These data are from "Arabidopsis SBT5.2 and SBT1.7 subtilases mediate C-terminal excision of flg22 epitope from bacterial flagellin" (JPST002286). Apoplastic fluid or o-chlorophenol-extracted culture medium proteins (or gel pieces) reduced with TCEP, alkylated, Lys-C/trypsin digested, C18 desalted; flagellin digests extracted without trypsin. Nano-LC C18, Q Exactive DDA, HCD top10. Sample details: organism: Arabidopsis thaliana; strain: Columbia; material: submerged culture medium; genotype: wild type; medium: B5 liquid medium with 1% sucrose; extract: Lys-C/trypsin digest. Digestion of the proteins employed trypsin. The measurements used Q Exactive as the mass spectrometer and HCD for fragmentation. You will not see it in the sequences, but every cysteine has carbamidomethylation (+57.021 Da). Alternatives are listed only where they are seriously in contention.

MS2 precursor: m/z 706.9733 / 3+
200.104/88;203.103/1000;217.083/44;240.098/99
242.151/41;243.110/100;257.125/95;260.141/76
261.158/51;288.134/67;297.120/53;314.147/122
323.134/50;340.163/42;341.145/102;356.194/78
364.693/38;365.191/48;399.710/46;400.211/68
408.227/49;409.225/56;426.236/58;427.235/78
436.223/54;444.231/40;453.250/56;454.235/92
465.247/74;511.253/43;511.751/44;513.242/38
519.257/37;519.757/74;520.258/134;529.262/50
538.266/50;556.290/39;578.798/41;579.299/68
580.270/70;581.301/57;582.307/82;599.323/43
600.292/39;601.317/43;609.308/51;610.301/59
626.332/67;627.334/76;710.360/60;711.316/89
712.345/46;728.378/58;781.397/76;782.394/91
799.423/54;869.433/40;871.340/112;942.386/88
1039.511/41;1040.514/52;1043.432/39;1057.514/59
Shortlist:
1. TWTSAALTDETACMDGFGGK (90%)
From protein: Pectinesterase inhibitor 7 (PMEI7, Q9SB37)
Precursor neutral mass: 2117.898 Da
Identified fragments: {"261.158": "y3+ +GGK", "408.227": "y4+ +F", "465.247": "y5+ +G", "580.270": "y6+ +D", "711.316": "y7+ +M", "871.340": "y8+ +C", "942.386": "y9+ +A", "1043.432": "y10+ +T", "288.134": "b2+ +TW", "260.141": "a2+"}